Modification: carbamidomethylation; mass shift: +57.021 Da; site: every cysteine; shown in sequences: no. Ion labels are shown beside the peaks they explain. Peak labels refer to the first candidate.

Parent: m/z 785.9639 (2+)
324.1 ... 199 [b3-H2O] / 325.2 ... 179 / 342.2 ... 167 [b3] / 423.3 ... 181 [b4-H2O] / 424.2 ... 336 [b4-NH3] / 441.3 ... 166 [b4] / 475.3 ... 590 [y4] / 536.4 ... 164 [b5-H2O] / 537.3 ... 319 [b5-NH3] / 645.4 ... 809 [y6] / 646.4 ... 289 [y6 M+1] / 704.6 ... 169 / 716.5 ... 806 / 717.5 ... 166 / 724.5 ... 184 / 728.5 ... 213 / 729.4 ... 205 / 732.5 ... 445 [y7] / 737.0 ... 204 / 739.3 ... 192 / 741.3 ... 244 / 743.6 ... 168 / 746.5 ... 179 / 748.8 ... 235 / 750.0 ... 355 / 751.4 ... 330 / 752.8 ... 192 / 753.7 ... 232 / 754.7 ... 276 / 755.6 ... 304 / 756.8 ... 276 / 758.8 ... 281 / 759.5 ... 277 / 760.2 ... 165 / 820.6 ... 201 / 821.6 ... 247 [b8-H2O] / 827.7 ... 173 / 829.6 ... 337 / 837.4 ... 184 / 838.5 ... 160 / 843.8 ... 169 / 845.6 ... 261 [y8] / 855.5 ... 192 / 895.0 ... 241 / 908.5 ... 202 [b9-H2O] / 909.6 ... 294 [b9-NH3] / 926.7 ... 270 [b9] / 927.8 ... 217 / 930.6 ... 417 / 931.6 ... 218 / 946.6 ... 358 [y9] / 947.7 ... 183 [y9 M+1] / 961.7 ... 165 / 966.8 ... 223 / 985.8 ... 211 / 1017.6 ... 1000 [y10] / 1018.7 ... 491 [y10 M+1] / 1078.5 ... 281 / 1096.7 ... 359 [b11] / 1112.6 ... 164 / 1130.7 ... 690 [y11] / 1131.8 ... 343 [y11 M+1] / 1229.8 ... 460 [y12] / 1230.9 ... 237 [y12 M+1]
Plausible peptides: {"QNVVLATISGLSQLK": "99%"}
Modified residues: none
Theoretical neutral mass: 1569.9090 Da
Error: +2.7 ppm
Bonds covered: 8 of 14
Observed mass: 1569.913 Da
Order taken from the database: Q1-V3, G10-L11, S12-K15

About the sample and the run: Stool protein extracted with SDS/urea buffer; day 0 light sample spiked 1:1 into each 15N-labelled sample; in-solution trypsin digestion; LC-MS/MS on LTQ Orbitrap Elite. Sample conditions: organism: Mus musculus gut microbiota; material: stool; treatment: 15N-labelled diet; mixture: labelled sample plus unlabelled day 0 reference. Protease used: trypsin. Peptides were fragmented with CID and the spectra were recorded on LTQ Orbitrap Elite. Fragment tolerance: 0.5 m/z.